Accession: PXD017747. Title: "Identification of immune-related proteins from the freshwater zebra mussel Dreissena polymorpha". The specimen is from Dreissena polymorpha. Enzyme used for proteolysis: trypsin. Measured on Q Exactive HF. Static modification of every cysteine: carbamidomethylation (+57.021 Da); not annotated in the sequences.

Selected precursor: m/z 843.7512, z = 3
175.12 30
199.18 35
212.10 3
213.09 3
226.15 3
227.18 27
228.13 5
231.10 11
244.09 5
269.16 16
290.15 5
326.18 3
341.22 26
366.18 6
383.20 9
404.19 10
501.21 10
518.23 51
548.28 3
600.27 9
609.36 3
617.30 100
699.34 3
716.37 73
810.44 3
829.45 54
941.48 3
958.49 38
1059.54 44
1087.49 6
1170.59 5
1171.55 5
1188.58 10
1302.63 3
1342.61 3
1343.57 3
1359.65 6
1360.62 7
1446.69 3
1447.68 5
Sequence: IINPK(carb)GGSLCSGNETELVVNNDR 90%
Elemental formula: C103H173N33O39S | Calculated monoisotopic mass: 2528.2289 Da | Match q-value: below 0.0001 | Protein's organism: Dreissena polymorpha | Order not fixed by the main ion series: P4-S8, L9-C10
Peak labels: {"y1": 175.12, "a2": 199.18, "internal NP": 212.10, "internal ET-H2O": 213.09, "b2": 227.18, "internal IN": 228.13, "internal ET": 231.10, "internal NE": 244.09, "internal PK(carb)": 269.16, "y2": 290.15, "internal PK(carb)G": 326.18, "b3": 341.22, "internal NPK(carb)": 383.20, "y3": 404.19, "y4-NH3": 501.21, "y4": 518.23, "y5-NH3": 600.27, "y5": 617.30, "y6-NH3": 699.34, "y6": 716.37, "b8": 810.44, "y7": 829.45, "y8-NH3": 941.48, "y8": 958.49, "y9": 1059.54, "b11": 1170.59, "y10-NH3": 1171.55, "y10": 1188.58, "y11": 1302.63, "y12": 1359.65, "y13": 1446.69, "y13 M+1": 1447.68}